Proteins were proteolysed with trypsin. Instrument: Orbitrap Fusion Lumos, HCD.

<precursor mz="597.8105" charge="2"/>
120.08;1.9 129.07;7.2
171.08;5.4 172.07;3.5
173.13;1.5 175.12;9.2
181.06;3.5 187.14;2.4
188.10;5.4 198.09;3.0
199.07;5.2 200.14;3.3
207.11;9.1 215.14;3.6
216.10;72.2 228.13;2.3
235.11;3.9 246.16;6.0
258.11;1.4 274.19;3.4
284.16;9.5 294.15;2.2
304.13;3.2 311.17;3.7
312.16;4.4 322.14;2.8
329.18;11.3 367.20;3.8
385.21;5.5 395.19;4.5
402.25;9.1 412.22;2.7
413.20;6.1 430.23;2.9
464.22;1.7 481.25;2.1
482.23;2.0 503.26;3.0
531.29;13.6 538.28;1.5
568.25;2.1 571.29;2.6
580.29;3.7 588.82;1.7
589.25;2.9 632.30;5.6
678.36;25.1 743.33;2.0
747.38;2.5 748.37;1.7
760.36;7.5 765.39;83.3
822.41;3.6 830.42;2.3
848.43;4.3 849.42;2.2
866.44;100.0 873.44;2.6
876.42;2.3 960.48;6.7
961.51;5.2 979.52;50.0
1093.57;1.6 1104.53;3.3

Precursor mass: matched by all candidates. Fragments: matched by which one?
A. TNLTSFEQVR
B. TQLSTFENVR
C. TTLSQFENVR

Answer: A
A count of matched b and y ions gives 12 for A, 6 for B and 4 for C.

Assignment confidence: very high
Fragment assignments:
866.44,y7
765.39,y6
216.10,b2
979.52,y8
678.36,y5
531.29,y4
329.18,b3
175.12,y1
207.11,int. SF-CO
402.25,y3
413.20,b4-NH3
188.10,a2
961.51,y8-H2O
199.07,b2-NH3
312.16,b3-NH3
848.43,y7-H2O
235.11,int. SF
311.17,b3-H2O
215.14,int. LT
274.19,y2
200.14,int. NL-CO
198.09,b2-H2O
430.23,b4
412.22,b4-H2O
747.38,y6-H2O
187.14,int. LT-CO
228.13,int. NL
849.42,y7-NH3
481.25,y8-H2O 2+
120.08,Imm-F
748.37,y6-NH3
1093.57,y9
538.28,y9-H2O 2+
258.11,int. EQ